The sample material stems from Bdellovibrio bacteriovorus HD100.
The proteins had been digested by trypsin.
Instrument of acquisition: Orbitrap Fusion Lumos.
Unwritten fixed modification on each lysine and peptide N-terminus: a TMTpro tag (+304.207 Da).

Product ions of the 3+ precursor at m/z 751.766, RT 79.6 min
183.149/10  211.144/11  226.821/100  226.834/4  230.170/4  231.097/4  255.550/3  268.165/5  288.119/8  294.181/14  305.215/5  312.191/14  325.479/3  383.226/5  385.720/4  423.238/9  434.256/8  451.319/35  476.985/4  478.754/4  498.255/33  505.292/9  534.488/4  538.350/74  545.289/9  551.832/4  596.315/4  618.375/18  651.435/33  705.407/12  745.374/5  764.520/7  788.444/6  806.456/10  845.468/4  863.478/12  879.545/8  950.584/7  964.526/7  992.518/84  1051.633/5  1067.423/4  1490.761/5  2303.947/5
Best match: EALSTGEPLTADLISK (very strong, 99%)
PTMs: only the fixed ones
Calculated mass: 2252.2761 Da
Cleavages seen: 14 of 15
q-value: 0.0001
Protein: Acetyl-CoA synthetase (Bd0504, Q6MQG4)
Location: 312-327
Order not shown by the fragments: P8-L9
Labelled peaks:
183.149/10 [internal PL-CO]  211.144/11 [internal PL]  226.821/100 [?]  226.834/4 [?]  230.170/4 [?]  231.097/4 [?]  255.550/3 [?]  268.165/5 [?]  288.119/8 [internal TGE]  294.181/14 [internal PLT-H2O]  305.215/5 [tag ion]  312.191/14 [internal PLT]  325.479/3 [?]  383.226/5 [internal PLTA]  385.720/4 [?]  423.238/9 [?]  434.256/8 [b1]  451.319/35 [y1]  476.985/4 [?]  478.754/4 [?]  498.255/33 [internal PLTAD]  505.292/9 [b2]  534.488/4 [?]  538.350/74 [y2]  545.289/9 [?]  551.832/4 [?]  596.315/4 [?]  618.375/18 [b3]  651.435/33 [y3]  705.407/12 [b4]  745.374/5 [?]  764.520/7 [y4]  788.444/6 [b5-H2O]  806.456/10 [b5]  845.468/4 [b6-H2O]  863.478/12 [b6]  879.545/8 [y5]  950.584/7 [y6]  964.526/7 [a7]  992.518/84 [b7]  1051.633/5 [y7]  1067.423/4 [?]  1490.761/5 [?]  2303.947/5 [?]